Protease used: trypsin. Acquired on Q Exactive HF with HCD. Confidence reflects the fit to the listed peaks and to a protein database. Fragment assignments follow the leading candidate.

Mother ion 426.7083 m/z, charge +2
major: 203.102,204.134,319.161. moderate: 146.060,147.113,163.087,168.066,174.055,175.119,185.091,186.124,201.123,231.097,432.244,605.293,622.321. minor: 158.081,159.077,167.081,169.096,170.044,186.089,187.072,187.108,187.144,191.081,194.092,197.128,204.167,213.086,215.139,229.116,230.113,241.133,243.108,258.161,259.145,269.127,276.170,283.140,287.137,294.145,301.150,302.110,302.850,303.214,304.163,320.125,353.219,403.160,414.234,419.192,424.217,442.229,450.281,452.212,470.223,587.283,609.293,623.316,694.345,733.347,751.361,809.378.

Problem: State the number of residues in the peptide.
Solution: Residue count: 7.

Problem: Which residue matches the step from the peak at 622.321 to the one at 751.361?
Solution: They sit 129.040 apart, and that matches glutamate (E) (residue mass 129.043).

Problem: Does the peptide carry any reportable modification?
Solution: Yes. Modification(s): oxidation to kynurenine on W3.

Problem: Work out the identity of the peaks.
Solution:
mz,ion
203.102,a2
204.134,y2
319.161,y3
432.244,y4
231.097,b2
605.293,y5-NH3
622.321,y5
147.113,y1
186.124,y2-H2O
276.170,int(W[Trp->Kynurenin]L-CO)
301.150,y3-H2O
751.361,y6
213.086,b2-H2O
187.108,y2-NH3
419.192,int(W[Trp->Kynurenin]LD)
414.234,y4-H2O
733.347,y6-H2O
304.163,int(W[Trp->Kynurenin]L)
320.125,int(EW[Trp->Kynurenin])
403.160,b3-H2O

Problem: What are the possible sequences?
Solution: TEW[Trp->Kynurenin]LDGK - probable

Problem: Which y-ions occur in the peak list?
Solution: y1, y2, y3, y4, y5 and y6.

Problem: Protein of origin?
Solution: Peptidyl-prolyl cis-trans isomerase A-like 4F (PPIAL4F, P0DN26), residues 119 to 125 (other genes whose proteins hold it: 6).